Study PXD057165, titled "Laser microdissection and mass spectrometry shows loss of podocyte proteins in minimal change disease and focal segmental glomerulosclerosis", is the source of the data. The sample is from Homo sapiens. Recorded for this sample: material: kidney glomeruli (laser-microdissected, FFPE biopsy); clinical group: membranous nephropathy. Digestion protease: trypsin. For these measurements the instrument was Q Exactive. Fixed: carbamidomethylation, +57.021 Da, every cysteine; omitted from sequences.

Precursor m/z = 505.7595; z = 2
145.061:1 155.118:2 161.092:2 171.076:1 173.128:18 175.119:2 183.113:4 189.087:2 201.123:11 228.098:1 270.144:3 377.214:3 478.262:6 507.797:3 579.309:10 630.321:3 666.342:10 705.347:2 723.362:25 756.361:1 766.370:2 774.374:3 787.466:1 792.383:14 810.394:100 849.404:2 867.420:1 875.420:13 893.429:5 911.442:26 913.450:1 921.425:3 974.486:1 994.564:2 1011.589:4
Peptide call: VTSGSTTTTR, 0.99
Mods: none
Precursor mass error: +0.4 ppm
Share of listed intensity explained: 84%
Backbone bonds with an ion: 8 of 9
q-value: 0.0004
Protein match: Fibrinogen alpha chain (FGA, P02671)
Position in protein: 449-458
Taxon: Homo sapiens
Measured neutral mass: 1009.504 Da
Residues the ladder does not order: none
Annotated peaks:
175.119  y1
377.214  y3
478.262  y4
579.309  y5
666.342  y6
723.362  y7
810.394  y8
911.442  y9
201.123  b2
705.347  y7-18
792.383  y8-18
893.429  y9-18
183.113  b2-18
270.144  b3-18
173.128  a2
145.061  int. SG
161.092  int. TS-28
171.076  int. TS-18
189.087  int. TS